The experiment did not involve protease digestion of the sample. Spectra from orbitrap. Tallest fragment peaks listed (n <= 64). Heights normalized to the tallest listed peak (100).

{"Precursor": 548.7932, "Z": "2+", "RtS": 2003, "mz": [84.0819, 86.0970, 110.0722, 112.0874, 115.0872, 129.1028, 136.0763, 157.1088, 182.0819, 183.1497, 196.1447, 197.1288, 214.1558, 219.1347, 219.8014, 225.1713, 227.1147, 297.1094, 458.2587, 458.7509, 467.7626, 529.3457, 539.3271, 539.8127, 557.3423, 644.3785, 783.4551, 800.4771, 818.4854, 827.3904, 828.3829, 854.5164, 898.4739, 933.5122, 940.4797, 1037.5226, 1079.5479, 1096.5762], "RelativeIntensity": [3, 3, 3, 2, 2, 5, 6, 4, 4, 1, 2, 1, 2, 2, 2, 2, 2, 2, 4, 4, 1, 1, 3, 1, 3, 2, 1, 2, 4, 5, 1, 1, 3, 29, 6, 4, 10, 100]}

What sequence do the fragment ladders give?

Given a precursor m/z of 548.7932 and a charge of 2+, the neutral mass equals 1095.572 Da.

y series, reading in from the C-terminus, initial value water plus a proton (19.018):
y1 182.0819: +163.0641 = Y
y2 297.1094: +115.0275 = D
y? 827.3904: +530.2810 = an unresolved gap
y? 940.4797: +113.0893 = L/I
Going from the last y ion to the whole peptide (MH+): 156.10 = R

The b ions, taken from the N-terminus, build up from a proton (1.007):
b? 557.3423: +556.3350 = an unresolved gap
b? 644.3785: +87.0362 = S
b? 800.4771: +156.0986 = R
(MH+ - H2O) less the final b ion: 278.09 = a gap, perhaps D + Y, or F + M, or M + M(+15.99)

Between the cleavages of b 557.3423 and y 827.3904, by the precursor mass: 287.15 = a gap, perhaps M + R, or T + W

Partial sequence: RL<gap 287.15>SRDY. Mass does not tell L from I, so L stands for either.

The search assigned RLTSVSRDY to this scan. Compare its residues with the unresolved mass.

- TSV: calculated 287.148, observed 287.15
Total: 1095.567 Da calculated, 1095.572 Da from the precursor.

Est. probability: 99%
Assignments: 1096.58 is precursor | 940.48 is y8 | 136.08 is immonium Y | 827.39 is y7 | 458.26 is b8 2+ | 182.08 is y1 | 557.34 is b5 | 898.47 is b8-NH3 | 86.10 is immonium L/I | 539.33 is b5-H2O | 112.09 is immonium R-NH3 | 800.48 is b7 | 644.38 is b6 | 297.11 is y2 | 783.46 is b7-NH3 | 529.35 is a5